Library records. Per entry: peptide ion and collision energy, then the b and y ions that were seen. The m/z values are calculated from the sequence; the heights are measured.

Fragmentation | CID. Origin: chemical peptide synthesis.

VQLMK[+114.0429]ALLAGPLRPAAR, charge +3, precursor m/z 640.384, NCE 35
228.134 160 b2
341.218 100 b3
342.219 30 y6²⁺
390.746 40 y7²⁺
414.246 30 y4
419.256 190 y8²⁺
449.763 10 b7²⁺
454.775 210 y9²⁺
472.259 30 b4
506.305 10 b8²⁺
511.317 170 y10²⁺
541.823 20 b9²⁺
567.859 240 y11²⁺
570.347 30 y5
603.378 430 y12²⁺
618.860 70 b11²⁺
675.402 70 b12²⁺
683.431 20 y6
714.397 60 b5
724.446 290 y13²⁺
753.453 30 b13²⁺
780.484 50 y7
785.434 30 b6
789.967 400 y14²⁺
801.979 10 b14²⁺
837.505 30 y8
846.509 999 y15²⁺
873.016 20 b16²⁺
898.518 30 b7
908.542 20 y9
910.538 40 y16²⁺
1011.602 20 b8
1082.639 30 b9
1134.711 10 y11

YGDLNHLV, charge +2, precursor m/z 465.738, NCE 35
221.092 388 b2
231.170 153 y2
298.182 24 y5²⁺
336.119 623 b3
350.656 94 b6²⁺
355.695 35 y6²⁺
368.229 200 y3
384.206 129 y7²⁺
407.198 999 b7²⁺
449.203 235 b4
482.272 517 y4
563.246 59 b5
595.356 400 y5
700.305 329 b6
710.383 964 y6
767.405 752 y7
813.389 740 b7

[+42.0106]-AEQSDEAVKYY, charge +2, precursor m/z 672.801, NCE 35
243.098 10 b2
345.145 250 y2
371.156 20 b3
458.188 20 b4
473.239 649 y3
500.733 90 b9²⁺
551.756 20 y9²⁺
572.308 40 y4
573.215 40 b5
582.264 100 b10²⁺
616.278 50 y10²⁺
643.345 50 y5
702.258 30 b6
772.388 40 y6
773.295 220 b7
872.363 999 b8
887.415 20 y7
974.447 20 y8
1000.458 220 b9
1163.521 340 b10

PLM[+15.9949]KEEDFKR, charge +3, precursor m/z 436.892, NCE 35
175.119 260 y1
211.144 180 b2
225.645 919 y3²⁺
243.641 40 b4²⁺
283.158 160 y4²⁺
303.214 160 y2
308.162 60 b5²⁺
347.680 270 y5²⁺
358.180 110 b3
372.683 80 b6²⁺
412.201 210 y6²⁺
430.197 200 b7²⁺
450.282 300 y3
476.248 260 y7²⁺
486.274 90 b4
503.731 70 b8²⁺
549.766 999 y8²⁺
565.309 200 y4
567.779 130 b9²⁺
606.308 579 y9²⁺
615.317 220 b5
694.352 70 y5
744.360 50 b6
823.394 70 y6
859.387 190 b7
951.489 20 y7
1006.455 30 b8